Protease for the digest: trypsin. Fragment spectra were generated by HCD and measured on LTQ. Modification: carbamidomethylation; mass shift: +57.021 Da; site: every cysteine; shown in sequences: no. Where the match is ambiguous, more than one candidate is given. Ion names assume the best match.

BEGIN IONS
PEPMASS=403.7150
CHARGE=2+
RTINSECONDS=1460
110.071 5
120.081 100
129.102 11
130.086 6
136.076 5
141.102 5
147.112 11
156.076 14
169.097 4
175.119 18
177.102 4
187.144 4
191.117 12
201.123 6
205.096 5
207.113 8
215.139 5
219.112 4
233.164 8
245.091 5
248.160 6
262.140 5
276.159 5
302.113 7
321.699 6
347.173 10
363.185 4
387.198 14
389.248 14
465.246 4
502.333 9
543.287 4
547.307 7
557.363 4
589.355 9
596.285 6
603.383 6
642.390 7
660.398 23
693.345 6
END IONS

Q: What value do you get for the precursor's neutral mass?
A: A neutral mass of 805.415 Da follows from (m/z − 1.00728) × 2.

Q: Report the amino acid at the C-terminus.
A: Lysine [K].

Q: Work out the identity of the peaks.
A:
m/z 147.112: y1
m/z 465.246: y5
m/z 596.285: y6
m/z 693.345: y7
m/z 347.173: y7²⁺
m/z 129.102: y1-H2O
m/z 130.086: y1-NH3
m/z 120.081: imm(F)

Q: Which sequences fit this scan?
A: LPMGFGGK, 0.95

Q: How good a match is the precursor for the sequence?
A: We calculate m/z 403.7151, so the error is -0.2 ppm.

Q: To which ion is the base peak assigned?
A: Ion imm(F) is the peak at m/z 120.081: the immonium ion of phenylalanine.